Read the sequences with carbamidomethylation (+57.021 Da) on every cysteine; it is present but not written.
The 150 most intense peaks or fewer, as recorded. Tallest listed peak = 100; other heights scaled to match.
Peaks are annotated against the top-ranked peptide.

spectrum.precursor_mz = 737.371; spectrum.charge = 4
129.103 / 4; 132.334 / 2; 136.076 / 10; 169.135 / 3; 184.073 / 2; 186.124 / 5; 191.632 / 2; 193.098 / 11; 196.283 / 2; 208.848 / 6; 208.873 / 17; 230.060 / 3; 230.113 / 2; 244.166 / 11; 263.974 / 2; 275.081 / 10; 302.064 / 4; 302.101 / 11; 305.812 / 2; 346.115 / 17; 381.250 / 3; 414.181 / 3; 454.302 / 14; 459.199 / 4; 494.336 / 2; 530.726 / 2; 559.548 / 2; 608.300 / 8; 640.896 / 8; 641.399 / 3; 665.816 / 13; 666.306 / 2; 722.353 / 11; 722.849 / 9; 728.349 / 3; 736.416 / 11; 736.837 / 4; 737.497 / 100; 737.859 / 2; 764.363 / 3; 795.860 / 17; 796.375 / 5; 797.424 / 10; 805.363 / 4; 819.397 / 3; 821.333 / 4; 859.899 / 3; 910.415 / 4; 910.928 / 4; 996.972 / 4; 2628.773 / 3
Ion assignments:
608.300,y10²⁺
665.816,y11²⁺ +D
722.353,y12²⁺ +L
795.860,y13²⁺ +M[Oxidation]
859.899,y14²⁺ +Q
910.415,y15²⁺ +T
275.081,b2 +CN
346.115,b3 +A
459.199,b4 +I
722.849,y12²⁺+i
Rank 1: CNAIGKPVITATQM[Oxidation]LDSMQENPRPTR as its M+2 isotope (very likely)
Modified residues: oxidation on M14 | Calculated monoisotopic mass: 2943.4365 Da | Source protein: Pyruvate kinase (BSQ49_06445, A0A3Q8CXL4) | Taxon: Liquorilactobacillus hordei | Neutral mass: 2945.455 Da (M+2 peak)

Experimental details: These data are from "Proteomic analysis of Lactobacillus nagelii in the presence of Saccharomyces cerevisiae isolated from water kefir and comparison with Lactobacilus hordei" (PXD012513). Sample conditions: organism: Liquorilactobacillus hordei; strain: TMW 1.1822; material: whole culture cells; treatment: none (single culture); time: 10 hour; medium: water kefir medium. Cleavage enzyme: trypsin. Fragmentation by HCD; spectra measured on Q Exactive HF.